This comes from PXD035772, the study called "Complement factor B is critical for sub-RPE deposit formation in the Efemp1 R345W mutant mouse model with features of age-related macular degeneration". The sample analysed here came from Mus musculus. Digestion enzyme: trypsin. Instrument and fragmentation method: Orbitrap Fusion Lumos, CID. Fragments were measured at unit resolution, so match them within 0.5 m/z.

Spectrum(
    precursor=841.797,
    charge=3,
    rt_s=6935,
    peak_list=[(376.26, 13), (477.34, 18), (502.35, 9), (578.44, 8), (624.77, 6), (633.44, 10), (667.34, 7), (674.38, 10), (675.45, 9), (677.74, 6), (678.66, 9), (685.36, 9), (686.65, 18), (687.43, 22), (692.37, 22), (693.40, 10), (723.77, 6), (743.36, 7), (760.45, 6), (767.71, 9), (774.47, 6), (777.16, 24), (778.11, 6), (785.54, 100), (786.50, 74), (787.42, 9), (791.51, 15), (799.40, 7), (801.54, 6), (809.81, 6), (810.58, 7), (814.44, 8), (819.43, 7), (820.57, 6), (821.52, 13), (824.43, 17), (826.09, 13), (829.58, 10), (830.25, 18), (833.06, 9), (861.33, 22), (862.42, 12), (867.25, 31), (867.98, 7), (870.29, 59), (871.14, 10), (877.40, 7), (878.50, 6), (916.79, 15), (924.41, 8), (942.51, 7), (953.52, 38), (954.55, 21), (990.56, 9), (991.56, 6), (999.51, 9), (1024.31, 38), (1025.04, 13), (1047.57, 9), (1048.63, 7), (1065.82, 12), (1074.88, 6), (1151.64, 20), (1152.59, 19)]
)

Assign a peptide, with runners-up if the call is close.
(tmt)-NSSPAVPAPTPEGVQAVNTTK(tmt) [secure]

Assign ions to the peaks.
376.26 [y(1)], 477.34 [y(2)], 578.44 [y(3)], 624.77 [b(11)^2], 674.38 [y(4)-18], 692.37 [y(4)], 693.40 [y(4)+i], 767.71 [b(14)^2], 774.47 [y(5)-17], 785.54 [b(6)], 791.51 [y(5)], 821.52 [y(14)^2], 867.25 [b(16)^2], 870.29 [y(15)^2], 916.79 [b(17)^2], 953.52 [b(8)], 954.55 [b(8)+i], 990.56 [y(7)], 991.56 [y(7)+i], 1024.31 [b(19)^2], 1047.57 [y(19)^2], 1151.64 [b(10)]